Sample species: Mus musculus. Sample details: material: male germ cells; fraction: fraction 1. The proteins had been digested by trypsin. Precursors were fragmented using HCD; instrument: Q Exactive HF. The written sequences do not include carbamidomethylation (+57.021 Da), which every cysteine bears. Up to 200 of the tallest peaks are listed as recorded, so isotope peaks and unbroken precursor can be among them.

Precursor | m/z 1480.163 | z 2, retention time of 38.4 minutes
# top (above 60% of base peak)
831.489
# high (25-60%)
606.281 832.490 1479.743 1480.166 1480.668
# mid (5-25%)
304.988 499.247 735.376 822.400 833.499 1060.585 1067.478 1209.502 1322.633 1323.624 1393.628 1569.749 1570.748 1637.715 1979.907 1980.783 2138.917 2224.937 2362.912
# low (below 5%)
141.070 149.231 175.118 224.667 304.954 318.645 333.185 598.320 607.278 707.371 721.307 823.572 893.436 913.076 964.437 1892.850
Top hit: LEQQVHSASSGPNSGSAINMSGVDSGEGTR
Probability correct: 90%
Elemental formula: C117H191N39O49S; Cleavages seen: 15 of 29; Protein: Golgin subfamily A member 5 (Golga5, Q9QYE6); Location: 620-649; Measured neutral mass: 2958.311 Da
Labelled peaks:
1480.67,parent²⁺ isotope
606.28,y6
1480.17,parent²⁺
735.38,b6
822.40,b7
1209.50,y12
499.25,b4
2224.94,y24
1979.91,y21
1637.72,b17
1393.63,y14
721.31,y7
1892.85,y20
964.44,y10
175.12,y1
893.44,b8
598.32,b5
333.19,y3